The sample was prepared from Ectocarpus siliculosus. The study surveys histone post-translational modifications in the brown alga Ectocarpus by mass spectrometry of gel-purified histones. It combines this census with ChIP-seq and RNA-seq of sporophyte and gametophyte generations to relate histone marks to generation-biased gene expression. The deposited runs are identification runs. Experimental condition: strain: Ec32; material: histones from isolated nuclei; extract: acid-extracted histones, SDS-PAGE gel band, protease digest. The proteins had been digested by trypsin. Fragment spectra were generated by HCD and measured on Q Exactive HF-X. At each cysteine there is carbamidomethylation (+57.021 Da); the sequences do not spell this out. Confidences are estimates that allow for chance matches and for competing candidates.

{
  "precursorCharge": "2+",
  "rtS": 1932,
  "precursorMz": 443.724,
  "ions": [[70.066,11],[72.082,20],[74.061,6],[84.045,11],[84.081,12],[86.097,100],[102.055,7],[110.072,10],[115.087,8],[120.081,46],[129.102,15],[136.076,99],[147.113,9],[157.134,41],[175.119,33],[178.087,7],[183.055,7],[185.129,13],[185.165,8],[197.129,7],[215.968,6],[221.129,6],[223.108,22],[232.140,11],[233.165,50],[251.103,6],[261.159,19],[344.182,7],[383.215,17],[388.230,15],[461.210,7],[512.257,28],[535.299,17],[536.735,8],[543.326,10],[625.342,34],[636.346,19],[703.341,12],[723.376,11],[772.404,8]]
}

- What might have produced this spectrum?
  YSTFVNR (99%)

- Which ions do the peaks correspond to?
  72.08 V immonium | 74.06 T immonium | 120.08 F immonium | 136.08 Y immonium | 175.12 y1 | 223.11 a2 | 251.10 b2 | 388.23 y3 | 535.30 y4 | 636.35 y5 | 723.38 y6

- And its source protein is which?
  HAD-like protein (Esi_0180_0054, D7FNV9), residues 84 to 90.